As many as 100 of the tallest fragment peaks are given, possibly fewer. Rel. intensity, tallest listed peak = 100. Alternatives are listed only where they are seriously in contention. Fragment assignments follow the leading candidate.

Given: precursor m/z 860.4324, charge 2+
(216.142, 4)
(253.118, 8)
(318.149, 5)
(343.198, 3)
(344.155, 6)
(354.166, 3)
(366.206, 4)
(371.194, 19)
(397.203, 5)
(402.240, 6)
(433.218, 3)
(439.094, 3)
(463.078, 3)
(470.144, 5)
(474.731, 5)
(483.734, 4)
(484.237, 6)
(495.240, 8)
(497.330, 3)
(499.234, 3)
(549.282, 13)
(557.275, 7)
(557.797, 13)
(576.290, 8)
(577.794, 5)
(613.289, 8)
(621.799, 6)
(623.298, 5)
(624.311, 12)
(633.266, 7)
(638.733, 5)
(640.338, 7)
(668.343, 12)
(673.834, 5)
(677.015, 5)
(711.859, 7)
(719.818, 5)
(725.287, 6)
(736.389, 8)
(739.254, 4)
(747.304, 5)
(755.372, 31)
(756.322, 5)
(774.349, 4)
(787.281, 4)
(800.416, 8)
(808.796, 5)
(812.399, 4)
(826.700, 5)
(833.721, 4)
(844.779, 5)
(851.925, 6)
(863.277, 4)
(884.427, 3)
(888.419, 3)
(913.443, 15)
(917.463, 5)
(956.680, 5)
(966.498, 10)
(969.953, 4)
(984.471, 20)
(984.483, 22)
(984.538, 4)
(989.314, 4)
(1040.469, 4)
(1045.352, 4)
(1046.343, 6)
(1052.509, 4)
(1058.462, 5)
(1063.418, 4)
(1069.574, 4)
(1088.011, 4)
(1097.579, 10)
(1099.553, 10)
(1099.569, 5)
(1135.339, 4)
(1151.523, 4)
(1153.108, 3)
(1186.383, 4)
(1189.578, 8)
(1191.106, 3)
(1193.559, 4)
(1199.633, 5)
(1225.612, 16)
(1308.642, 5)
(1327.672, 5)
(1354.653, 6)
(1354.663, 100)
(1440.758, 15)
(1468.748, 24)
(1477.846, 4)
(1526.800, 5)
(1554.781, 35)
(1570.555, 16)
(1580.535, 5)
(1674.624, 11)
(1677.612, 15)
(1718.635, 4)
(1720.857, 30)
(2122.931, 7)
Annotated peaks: y2 253.118; y3 366.206; y4 495.240; y5 623.298; y6 736.389; y10 1052.509; b6 668.343; b7 755.372; b8 812.399; b9 913.443; b10 984.471; b11 1097.579; b11^2+ 549.282; b12 1225.612; b13 1354.663; b15 1554.781; b10-H2O^2+ 483.734; b10-NH3^2+ 484.237; a6 640.338; precursor-NH3^2+ 851.925; internal GTAL 343.198; internal LQE 371.194
Sequence: LDRDPASGTALQEISF
ID confidence: confident
Elemental formula: C74H118N20O27 | Precursor mass error: +1.6 ppm | Bonds covered: 10 of 15 | Source protein: Cytoplasmic dynein 1 heavy chain 1 (DYNC1H1, Q14204) | Neutral mass: 1718.850 Da

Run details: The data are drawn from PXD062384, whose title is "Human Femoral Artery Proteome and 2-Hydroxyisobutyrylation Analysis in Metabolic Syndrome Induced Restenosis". Sample: Homo sapiens. The peptides result from digestion with trypsin. The mass spectrometer used for acquisition was timsTOF Pro. The software merged each recognised isotope cluster into one peak at charge 1.